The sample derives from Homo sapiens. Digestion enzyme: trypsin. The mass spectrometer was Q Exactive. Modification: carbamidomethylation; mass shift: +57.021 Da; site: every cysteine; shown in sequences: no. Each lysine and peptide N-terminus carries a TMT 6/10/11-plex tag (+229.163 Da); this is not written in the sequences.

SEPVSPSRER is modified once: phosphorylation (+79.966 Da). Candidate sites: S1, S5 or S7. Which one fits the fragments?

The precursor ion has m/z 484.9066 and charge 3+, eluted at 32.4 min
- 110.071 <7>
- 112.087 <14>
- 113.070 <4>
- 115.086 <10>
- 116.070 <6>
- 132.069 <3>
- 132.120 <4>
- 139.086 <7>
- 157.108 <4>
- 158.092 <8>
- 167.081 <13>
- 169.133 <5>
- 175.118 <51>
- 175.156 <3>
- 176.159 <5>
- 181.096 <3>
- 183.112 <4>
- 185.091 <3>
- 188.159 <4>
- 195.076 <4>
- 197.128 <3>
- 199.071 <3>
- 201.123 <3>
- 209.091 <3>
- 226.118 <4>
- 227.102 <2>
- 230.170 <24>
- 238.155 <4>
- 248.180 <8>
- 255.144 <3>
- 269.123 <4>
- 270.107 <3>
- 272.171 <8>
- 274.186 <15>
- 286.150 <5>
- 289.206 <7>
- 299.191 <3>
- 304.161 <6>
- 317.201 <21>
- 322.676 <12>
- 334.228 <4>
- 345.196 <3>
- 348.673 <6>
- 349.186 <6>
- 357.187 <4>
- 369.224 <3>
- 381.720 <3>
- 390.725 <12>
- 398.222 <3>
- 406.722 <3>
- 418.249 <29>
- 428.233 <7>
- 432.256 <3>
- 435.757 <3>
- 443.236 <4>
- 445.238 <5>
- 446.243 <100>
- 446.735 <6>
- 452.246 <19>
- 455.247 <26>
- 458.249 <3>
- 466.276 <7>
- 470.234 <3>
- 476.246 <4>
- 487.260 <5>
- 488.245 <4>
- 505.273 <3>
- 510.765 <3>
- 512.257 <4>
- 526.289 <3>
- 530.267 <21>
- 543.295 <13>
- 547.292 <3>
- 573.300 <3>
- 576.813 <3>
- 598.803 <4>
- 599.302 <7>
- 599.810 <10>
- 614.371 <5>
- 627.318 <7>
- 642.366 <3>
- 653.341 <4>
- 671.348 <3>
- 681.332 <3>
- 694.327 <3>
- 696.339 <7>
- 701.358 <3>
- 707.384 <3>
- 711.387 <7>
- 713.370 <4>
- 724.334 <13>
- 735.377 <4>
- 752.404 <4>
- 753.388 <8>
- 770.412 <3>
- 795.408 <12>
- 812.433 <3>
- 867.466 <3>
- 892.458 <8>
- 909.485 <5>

SEPVS[+79.9663]PSRER, modified at S5. The observation of y5^2 at 322.676 and y4 at 547.292 is consistent with S5 and inconsistent with S7. Fits S5, not S1: b1 at 317.201, b2 at 446.243 and b3 at 543.295.

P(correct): 99%
Marked peaks:
* 446.243 = b2
* 175.118 = y1
* 418.249 = a2
* 455.247 = y8-H3PO4^2
* 230.170 = intact tag
* 317.201 = b1
* 530.267 = y4-NH3
* 452.246 = precursor-H3PO4^3
* 112.087 = immonium R-NH3
* 167.081 = PS-H2O internal
* 543.295 = b3
* 322.676 = y5^2
* 158.092 = y1-NH3
* 289.206 = a1
* 711.387 = b5-H3PO4
* 428.233 = b2-H2O
* 627.318 = y5-NH3
* 304.161 = y2
* 909.485 = y8-H3PO4
* 169.133 = PV-CO internal
* 614.371 = a4
* 286.150 = y2-H2O
* 357.187 = y6-H3PO4^2
* 713.370 = y6-H3PO4
* 443.236 = y3-NH3
* 157.108 = y1-H2O
* 526.289 = b8-H3PO4^2
* 812.433 = y7-H3PO4
* 209.091 = EP-H2O internal
* 197.128 = PV internal
* 406.722 = y7-H3PO4^2
* 642.366 = b4
* 547.292 = y4
* 470.234 = PSRE internal
* 185.091 = PS internal
* 227.102 = EP internal